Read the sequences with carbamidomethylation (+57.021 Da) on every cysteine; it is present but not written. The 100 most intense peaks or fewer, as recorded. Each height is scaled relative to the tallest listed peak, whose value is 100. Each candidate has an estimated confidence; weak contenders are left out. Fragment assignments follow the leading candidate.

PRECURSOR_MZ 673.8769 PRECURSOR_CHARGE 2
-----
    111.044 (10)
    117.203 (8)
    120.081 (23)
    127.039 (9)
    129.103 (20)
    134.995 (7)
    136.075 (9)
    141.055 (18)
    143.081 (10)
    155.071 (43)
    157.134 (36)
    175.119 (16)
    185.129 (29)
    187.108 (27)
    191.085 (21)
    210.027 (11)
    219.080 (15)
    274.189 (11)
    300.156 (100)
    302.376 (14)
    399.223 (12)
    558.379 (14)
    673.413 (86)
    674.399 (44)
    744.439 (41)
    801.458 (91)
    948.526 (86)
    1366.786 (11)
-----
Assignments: y1+ at 175.119, y2+ at 274.189, y6+ at 744.439, y7+ at 801.458, y8+ at 948.526, b2+ at 185.129, b3+ at 300.156, b4+ at 399.223, a2+ at 157.134, imm F at 120.081, imm Y at 136.075
Match: ALDVFGPPIYVR
Confidence: very high
Lower-ranked matches: none
PTMs: none | Calculated mass: 1345.7394 Da | Share of listed intensity explained: 55% | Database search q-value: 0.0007 | Neutral mass: 1345.739 Da | Residues the ladder does not order: A1-L2, P7-Y10

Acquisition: Protease used: trypsin. The data come from Orbitrap Fusion. Where isotope peaks gave a fragment's charge, it was converted to its singly charged m/z.